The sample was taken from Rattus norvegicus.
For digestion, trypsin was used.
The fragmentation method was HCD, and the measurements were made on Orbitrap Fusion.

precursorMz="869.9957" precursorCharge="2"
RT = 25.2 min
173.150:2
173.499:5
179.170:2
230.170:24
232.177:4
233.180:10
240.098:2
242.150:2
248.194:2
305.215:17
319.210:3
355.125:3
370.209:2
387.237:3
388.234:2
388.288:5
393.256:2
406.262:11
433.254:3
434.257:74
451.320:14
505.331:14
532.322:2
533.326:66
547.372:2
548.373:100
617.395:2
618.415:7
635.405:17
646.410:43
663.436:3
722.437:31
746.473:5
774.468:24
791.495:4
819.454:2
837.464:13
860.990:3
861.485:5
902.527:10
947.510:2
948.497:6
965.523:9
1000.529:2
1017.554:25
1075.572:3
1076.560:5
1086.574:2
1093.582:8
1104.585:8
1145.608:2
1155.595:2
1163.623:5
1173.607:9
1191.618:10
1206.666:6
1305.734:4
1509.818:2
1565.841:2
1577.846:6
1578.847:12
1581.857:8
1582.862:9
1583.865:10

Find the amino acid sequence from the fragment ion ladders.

From precursor m/z 869.9957 and charge 2+, the neutral mass comes to 1737.977 Da.

Take water plus a proton (19.018) as the start and read the y series from the C-terminus:
y1 451.320: +432.302 = K(+304.21)
y2 548.373: +97.053 = P
y3 635.405: +87.032 = S
y4 722.437: +87.032 = S
y5 837.464: +115.027 = D
y6 965.523: +128.059 = Q
y7 1093.582: +128.059 = Q
y8 1206.666: +113.084 = L/I
y9 1305.734: +99.068 = V
Gap from the last y ion to MH+: 433.25 = E with the terminal +304.21

From a start of one proton (1.007), the b ions read from the N-terminal end:
b1 434.257: +433.250 = E with the terminal +304.21
b2 533.326: +99.069 = V
b3 646.410: +113.084 = L/I
b4 774.468: +128.058 = Q
b5 902.527: +128.059 = Q
b6 1017.554: +115.027 = D
b7 1104.585: +87.031 = S
b8 1191.618: +87.033 = S
The whole peptide (MH+ - H2O) lies 529.36 above the last b ion, matching a gap (could be K(+304.21) + P, in either order)

The matched sequence, (tmtpro)-EVIQQDSSPK(tmtpro), has a theoretical mass of 1737.976 Da. The mass differences alone cannot distinguish L from I.

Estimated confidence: very strong, 99%
Assignments: 242.150 [int(IQ)]; 305.215 [intact tag]; 370.209 [int(IQQ)]; 406.262 [a1]; 434.257 [b1]; 451.320 [y1]; 505.331 [a2]; 533.326 [b2]; 548.373 [y2]; 617.395 [y3-18]; 618.415 [a3]; 635.405 [y3]; 646.410 [b3]; 722.437 [y4]; 746.473 [a4]; 774.468 [b4]; 819.454 [y5-18]; 837.464 [y5]; 860.990 [parent-18(2+)]; 861.485 [parent-17(2+)]; 902.527 [b5]; 947.510 [y6-18]; 948.497 [y6-17]; 965.523 [y6]; 1000.529 [b6-17]; 1017.554 [b6]; 1075.572 [y7-18]; 1076.560 [y7-17]; 1086.574 [b7-18]; 1093.582 [y7]; 1104.585 [b7]; 1163.623 [a8]; 1173.607 [b8-18]; 1191.618 [b8]; 1206.666 [y8]; 1305.734 [y9]